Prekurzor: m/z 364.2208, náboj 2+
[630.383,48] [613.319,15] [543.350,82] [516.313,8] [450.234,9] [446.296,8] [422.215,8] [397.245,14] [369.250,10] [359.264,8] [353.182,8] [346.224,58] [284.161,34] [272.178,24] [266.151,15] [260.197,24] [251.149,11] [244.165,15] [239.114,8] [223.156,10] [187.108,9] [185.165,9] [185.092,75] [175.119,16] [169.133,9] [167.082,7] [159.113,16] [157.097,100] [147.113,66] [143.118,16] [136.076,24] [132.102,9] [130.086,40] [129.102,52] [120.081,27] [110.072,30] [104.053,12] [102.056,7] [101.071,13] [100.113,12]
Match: PSPSVIK (very strong, 99%)
Calculated mass: 726.4276 Da
Share of listed intensity explained: 65%
Backbone bonds with an ion: 6 of 6
Organism: Mus musculus
Observed mass: 726.427 Da
Order not fixed by the main ion series: none
Ions assigned: 157.097 -> a2; 543.350 -> y5; 185.092 -> b2; 147.113 -> y1; 129.102 -> y1-H2O; 630.383 -> y6; 130.086 -> y1-NH3; 284.161 -> internal PSV; 260.197 -> y2; 272.178 -> y5 2+; 159.113 -> internal SV-CO; 266.151 -> internal PSV-H2O; 397.245 -> internal PSVI; 187.108 -> internal SV; 450.234 -> b5-H2O; 359.264 -> y3; 446.296 -> y4; 167.082 -> b2-H2O

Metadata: Sample species: Mus musculus. Conditions of this sample: material: brain. Digestion protease: trypsin. Run on Q Exactive.